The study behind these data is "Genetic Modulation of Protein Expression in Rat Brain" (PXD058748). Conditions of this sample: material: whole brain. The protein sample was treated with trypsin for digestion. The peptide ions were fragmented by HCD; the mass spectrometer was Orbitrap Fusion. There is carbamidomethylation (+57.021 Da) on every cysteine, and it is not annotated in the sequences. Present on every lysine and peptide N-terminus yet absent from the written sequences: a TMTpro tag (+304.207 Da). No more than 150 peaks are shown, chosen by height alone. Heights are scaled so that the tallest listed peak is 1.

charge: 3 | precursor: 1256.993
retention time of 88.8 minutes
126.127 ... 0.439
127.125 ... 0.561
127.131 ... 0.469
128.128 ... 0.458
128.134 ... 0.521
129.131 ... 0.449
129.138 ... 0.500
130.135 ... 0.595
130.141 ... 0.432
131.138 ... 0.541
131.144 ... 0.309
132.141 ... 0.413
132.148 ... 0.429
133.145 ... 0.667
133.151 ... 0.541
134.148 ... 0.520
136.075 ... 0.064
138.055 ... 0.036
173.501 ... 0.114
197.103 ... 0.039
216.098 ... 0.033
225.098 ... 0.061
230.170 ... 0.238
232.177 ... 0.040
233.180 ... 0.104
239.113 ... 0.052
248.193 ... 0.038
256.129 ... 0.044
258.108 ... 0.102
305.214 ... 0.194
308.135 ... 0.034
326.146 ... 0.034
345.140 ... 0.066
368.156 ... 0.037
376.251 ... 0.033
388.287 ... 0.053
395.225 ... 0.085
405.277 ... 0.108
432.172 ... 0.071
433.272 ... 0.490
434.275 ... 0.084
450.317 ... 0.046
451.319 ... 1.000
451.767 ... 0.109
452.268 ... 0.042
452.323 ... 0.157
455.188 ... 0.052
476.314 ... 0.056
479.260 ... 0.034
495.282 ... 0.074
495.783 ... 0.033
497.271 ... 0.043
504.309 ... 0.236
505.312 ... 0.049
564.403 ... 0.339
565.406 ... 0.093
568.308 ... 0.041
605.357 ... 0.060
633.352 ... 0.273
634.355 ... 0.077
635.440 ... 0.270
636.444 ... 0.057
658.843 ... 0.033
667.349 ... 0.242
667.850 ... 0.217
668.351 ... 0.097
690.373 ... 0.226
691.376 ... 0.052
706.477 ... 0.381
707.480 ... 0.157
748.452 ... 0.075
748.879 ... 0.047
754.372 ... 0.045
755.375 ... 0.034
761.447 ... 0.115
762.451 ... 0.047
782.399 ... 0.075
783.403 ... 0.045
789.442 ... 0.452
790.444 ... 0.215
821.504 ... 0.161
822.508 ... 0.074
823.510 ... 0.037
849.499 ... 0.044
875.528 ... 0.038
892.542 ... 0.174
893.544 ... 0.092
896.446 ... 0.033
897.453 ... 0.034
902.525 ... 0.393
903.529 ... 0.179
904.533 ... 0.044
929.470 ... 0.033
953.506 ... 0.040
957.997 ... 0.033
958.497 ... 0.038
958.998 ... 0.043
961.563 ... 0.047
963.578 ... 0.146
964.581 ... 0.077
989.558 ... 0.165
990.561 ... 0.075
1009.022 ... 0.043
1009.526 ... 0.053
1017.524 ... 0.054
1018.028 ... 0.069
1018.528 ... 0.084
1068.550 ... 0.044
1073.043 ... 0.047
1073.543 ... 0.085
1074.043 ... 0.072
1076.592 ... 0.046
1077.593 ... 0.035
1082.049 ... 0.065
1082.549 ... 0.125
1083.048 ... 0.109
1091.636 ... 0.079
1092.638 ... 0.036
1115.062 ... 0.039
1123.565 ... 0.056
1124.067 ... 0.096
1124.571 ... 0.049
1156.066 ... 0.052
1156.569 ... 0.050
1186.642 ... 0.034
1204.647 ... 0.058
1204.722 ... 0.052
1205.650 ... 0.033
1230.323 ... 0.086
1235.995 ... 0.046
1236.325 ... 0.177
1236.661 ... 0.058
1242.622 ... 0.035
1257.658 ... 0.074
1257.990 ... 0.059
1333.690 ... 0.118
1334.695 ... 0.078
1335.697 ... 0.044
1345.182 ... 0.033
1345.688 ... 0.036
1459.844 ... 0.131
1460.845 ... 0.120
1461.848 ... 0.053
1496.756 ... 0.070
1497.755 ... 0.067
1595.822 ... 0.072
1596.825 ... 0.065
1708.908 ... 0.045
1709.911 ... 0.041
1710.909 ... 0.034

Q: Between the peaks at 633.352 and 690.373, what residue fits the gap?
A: Here the gap is 57.021, a match for glycine (G) with its residue mass of 57.021.

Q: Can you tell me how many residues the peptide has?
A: 30 amino acid residues.

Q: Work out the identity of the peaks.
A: y1 +K (451.319), y2 +I (564.403), y3 +A (635.440), y4 +A (706.477), y5 +D (821.504), y6 +A (892.542), y7 +A (963.578), y8 +Q (1091.636), y9 +L (1204.722), y12 +PGT (1459.844), b1 +Q (433.272), b2 +A (504.309), b3 +E (633.352), b4 +G (690.373), b5 +V (789.442), b6 +L (902.525), b7 +S (989.558), b8 +S (1076.592), b9 +Q (1204.647), b10 +E (1333.690), b11 +Y (1496.756), b12 +V (1595.822), b13 +L (1708.908), b16++ +SHT (1017.524), b17++ +E (1082.049), b9-H2O (1186.642), b15-H2O++ (957.997), b17-H2O++ (1073.043), b17-NH3++ (1073.543), a1 (405.277), a2 (476.314), a3 (605.357), a5 (761.447), a7 (961.563), internal SH-CO (197.103), internal SQ (216.098), internal SH (225.098), internal HT (239.113), internal PGT (256.129), internal QE (258.108), internal SHT-H2O (308.135), internal SHT (326.146), internal SQE (345.140), internal HTE (368.156), internal SSQE (432.172), internal SHTE (455.188), internal PGTLQ (497.271), internal PGTLQA (568.308), imm(Y) (136.075), intact tag (305.214), reporter ion (126.127), reporter ion (127.125), reporter ion (127.131), reporter ion (128.128), reporter ion (128.134), reporter ion (129.131), reporter ion (129.138), reporter ion (130.135), reporter ion (130.141), reporter ion (131.138), reporter ion (131.144), reporter ion (132.141), reporter ion (132.148), reporter ion (133.145), reporter ion (133.151), reporter ion (134.148), b1 isotope (434.275), y1 isotope (452.323), b2 isotope (505.312), y2 isotope (565.406), b3 isotope (634.355), y3 isotope (636.444), b4 isotope (691.376), y4 isotope (707.480), a5 isotope (762.451), b5 isotope (790.444), y5 isotope (822.508), y5 2nd isotope (823.510), y6 isotope (893.544), b6 isotope (903.529), b6 2nd isotope (904.533), b15-H2O++ isotope (958.497), b15-H2O++ 2nd isotope (958.998), y7 isotope (964.581), b7 isotope (990.561), b16++ isotope (1018.028), b16++ 2nd isotope (1018.528), b17-NH3++ isotope (1074.043), b8 isotope (1077.593), b17++ isotope (1082.549), b17++ 2nd isotope (1083.048), y8 isotope (1092.638), b9 isotope (1205.650), b10 isotope (1334.695), b10 2nd isotope (1335.697), y12 isotope (1460.845), y12 2nd isotope (1461.848), b11 isotope (1497.755), b12 isotope (1596.825), b13 isotope (1709.911), b13 2nd isotope (1710.909)

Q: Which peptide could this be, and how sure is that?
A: QAEGVLSSQEYVLSHTEM[+15.9949]PGTLQAADAAIK
Certainty: confident, 99%

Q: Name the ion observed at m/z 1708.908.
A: m/z 1708.908 is labelled b13, which refers to the first 13 residues (QAEGVLSSQEYVL), charge 1+.

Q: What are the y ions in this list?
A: y1, y2, y3, y4, y5, y6, y7, y8, y9 and y12.

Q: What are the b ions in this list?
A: b1, b2, b3, b4, b5, b6, b7, b8, b9, b10, b11, b12, b13, b16 and b17.

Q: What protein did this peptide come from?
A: Spectrin beta chain (Sptbn2, A0A8I6A0L7), residues 1190 to 1219.